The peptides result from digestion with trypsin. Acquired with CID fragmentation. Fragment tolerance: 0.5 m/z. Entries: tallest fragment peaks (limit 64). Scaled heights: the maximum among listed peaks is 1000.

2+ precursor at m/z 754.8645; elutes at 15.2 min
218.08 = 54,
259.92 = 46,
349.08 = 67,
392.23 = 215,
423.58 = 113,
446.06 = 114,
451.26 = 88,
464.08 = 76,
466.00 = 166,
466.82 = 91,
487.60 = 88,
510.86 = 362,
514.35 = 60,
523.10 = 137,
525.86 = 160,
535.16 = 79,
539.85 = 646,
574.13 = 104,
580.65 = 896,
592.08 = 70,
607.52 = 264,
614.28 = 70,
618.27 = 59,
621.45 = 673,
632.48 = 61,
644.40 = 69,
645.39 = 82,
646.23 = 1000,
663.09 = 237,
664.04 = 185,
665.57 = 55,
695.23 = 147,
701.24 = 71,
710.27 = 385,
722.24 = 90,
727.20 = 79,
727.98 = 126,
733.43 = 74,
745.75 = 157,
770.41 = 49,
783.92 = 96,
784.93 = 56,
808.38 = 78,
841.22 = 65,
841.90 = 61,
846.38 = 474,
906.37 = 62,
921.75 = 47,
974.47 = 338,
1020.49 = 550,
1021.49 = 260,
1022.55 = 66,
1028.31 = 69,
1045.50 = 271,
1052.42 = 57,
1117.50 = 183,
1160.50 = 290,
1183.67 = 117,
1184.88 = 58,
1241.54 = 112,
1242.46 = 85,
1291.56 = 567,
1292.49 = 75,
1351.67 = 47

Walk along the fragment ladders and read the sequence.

Precursor: m/z 754.8645; charge: 2+; neutral mass: 1507.714 Da.

The y series goes from the C-terminus, and its starting value is water plus a proton (19.018):
y2 218.08: +199.06 = perhaps A + Q (order unknown)
y3 349.08: +131.00 = M
y4 464.08: +115.00 = D
y5 535.16: +71.08 = A
y6 663.09: +127.93 = Q
y ion 1020.49: +357.40 = a gap that this step does not resolve
y ion 1117.50: +97.01 = P
Intact peptide (MH+) less the final y ion: 391.22 = S with the terminal +304.21

The b ions, taken from the N-terminus, build up from a proton (1.007):
b1 392.23: +391.22 = S with the terminal +304.21
b3 618.27: +226.04 = perhaps E + P, or L/I + L/I (order unknown)
b4 733.43: +115.16 = D
b5 846.38: +112.95 = L/I
b6 974.47: +128.09 = Q
b7 1045.50: +71.03 = A
b8 1160.50: +115.00 = D
b9 1291.56: +131.06 = M
Gap from the last b ion to MH+ - H2O: 199.15 = perhaps A + Q (order unknown)

Given the precursor mass, the b ion at 618.27 and the y ion at 1020.49 break bonds that are 129.03 apart: E

Reading, N- to C-terminus: (+304.21)-SPEDLQADM[199.06] (unresolved stretches are given as masses). Mass does not tell L from I, so L stands for either.

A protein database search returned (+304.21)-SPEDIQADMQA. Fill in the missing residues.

- QA: calculated 199.096, observed 199.06
The peptide's calculated mass is 1507.713 Da.

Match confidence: almost certain, 99%
Fragment annotation:
- y2+, 218.08
- y3+, 349.08
- b1+, 392.23
- y4-H2O+, 446.06
- y4+, 464.08
- y5+, 535.16
- b3+, 618.27
- y6-NH3+, 646.23
- y6+, 663.09
- b4+, 733.43
- p-H2O++, 745.75
- b5+, 846.38
- b6+, 974.47
- y9+, 1020.49
- y9+ isotope, 1021.49
- b7+, 1045.50
- y10+, 1117.50
- b8+, 1160.50
- b9+, 1291.56
- b9+ isotope, 1292.49